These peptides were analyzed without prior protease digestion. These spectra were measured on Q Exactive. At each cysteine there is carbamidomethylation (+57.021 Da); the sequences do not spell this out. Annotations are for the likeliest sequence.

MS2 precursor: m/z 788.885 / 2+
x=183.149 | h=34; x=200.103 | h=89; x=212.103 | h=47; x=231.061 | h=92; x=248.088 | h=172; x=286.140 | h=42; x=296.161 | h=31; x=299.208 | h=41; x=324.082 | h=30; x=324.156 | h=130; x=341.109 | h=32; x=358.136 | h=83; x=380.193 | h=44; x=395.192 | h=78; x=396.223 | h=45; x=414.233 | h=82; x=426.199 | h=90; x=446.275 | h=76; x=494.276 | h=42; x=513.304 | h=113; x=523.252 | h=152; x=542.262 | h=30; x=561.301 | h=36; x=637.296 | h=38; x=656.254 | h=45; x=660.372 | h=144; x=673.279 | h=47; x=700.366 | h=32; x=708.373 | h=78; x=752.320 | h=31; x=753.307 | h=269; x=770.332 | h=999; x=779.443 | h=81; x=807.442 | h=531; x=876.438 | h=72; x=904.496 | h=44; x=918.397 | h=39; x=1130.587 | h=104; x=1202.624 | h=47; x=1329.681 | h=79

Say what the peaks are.
y7 (770.332), b7 (807.442), y7-17 (753.307), y2 (248.088), int. PPEAQ (523.252), b6 (660.372), int. PPE (324.156), b5 (513.304), b10 (1130.587), y2-17 (231.061), int. PEAQ (426.199), int. AQ (200.103), y3-18 (358.136), b4 (414.233), a7 (779.443), b12 (1329.681), int. PPEA (395.192), y6 (673.279), b4-18 (396.223), y6-17 (656.254), b8 (904.496), int. AVD (286.140), b3 (299.208), int. PPEAQN (637.296), y7-18 (752.320)

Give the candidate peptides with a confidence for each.
KAVDVFFPPEAQND (0.99)